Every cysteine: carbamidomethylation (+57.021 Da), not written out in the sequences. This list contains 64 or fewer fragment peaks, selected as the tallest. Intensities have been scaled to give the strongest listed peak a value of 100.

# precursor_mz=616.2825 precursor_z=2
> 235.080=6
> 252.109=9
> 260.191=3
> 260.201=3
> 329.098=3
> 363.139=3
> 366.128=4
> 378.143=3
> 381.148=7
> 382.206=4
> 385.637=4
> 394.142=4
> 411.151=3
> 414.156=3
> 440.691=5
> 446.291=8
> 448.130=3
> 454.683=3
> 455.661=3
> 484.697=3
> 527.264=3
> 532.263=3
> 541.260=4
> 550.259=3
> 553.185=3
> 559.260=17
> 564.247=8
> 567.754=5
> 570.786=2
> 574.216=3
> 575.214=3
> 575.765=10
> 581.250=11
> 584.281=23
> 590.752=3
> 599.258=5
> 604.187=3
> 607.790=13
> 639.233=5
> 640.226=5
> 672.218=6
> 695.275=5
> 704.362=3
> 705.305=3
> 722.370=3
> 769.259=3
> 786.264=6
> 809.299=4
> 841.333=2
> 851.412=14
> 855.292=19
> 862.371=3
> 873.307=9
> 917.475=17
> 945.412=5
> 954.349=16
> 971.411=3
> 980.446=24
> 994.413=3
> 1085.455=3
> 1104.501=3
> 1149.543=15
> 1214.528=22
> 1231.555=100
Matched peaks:
mz,ion
260.201,y2
446.291,y4
722.370,y6
851.412,y7
980.446,y8
559.260,y9^2
252.109,b2
381.148,b3
639.233,b5
786.264,b6
873.307,b7
1085.455,b9
704.362,y6-H2O
527.264,y9-CH4SO^2
550.259,y9-H2O^2
235.080,b2-NH3
363.139,b3-H2O
769.259,b6-NH3
809.299,b7-CH4SO
855.292,b7-H2O
954.349,b8-H2O
584.281,prec-CH4SO^2
1231.555,prec
Rank 1: NHEEEM(+15.99)SVLK
Conf.: very high
Could also be: none close
Modifications: oxidation on M6
Elemental formula: C50H82N14O20S
Monoisotopic mass: 1230.5551 Da
Precursor error: -3.7 ppm
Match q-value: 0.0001
Organism: Bos taurus

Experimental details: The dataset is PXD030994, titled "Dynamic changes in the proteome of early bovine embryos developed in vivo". Sample origin: Bos taurus. The study follows proteome changes across preimplantation development of bovine embryos produced in vivo in superovulated, inseminated donor cows. Pools of embryos at successive stages (8-12 cell, morula, compact morula, blastocyst in these runs) were compared by label-free spectral counting, with pairwise comparisons between consecutive stages. Recorded for this sample: strain: Holstein (donor dams); material: pooled embryos; setting: developed in vivo; time: blastocyst. The protease here was trypsin. Mass spectrometer used: timsTOF Pro.